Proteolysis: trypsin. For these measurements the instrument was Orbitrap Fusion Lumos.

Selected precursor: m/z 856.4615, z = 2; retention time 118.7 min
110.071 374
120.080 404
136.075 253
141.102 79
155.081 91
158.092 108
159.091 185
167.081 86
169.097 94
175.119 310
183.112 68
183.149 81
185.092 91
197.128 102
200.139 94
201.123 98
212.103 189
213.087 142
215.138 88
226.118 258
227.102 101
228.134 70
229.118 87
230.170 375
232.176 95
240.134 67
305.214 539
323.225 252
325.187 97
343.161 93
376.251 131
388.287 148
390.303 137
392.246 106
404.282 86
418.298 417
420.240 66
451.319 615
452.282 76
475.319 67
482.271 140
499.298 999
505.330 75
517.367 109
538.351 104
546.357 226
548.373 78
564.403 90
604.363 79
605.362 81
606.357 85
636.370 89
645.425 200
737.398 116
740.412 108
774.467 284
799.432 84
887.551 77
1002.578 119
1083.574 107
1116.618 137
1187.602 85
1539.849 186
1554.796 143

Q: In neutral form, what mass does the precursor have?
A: Computed: 1710.908 Da. Method: (m/z − 1.00728) × 2.

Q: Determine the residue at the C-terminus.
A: Arginine, i.e. R.

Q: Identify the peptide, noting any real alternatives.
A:
#1 (tmtpro)-SLMYWLDPNLR - near certain

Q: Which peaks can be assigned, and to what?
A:
| m/z | ion |
|---|---|
| 136.075 | Imm-Y |
| 158.092 | y_1-NH3 |
| 159.091 | Imm-W |
| 175.119 | y_1 |
| 305.214 | cleaved tag |
| 325.187 | internal PNL |
| 392.246 | b_1 |
| 482.271 | y_4-NH3 |
| 499.298 | y_4 |
| 505.330 | b_2 |
| 636.370 | b_3 |
| 799.432 | b_4 |

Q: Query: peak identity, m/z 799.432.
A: m/z 799.432 is assigned as b_4, that is, the first 4 residues (SLMY), charge 1+.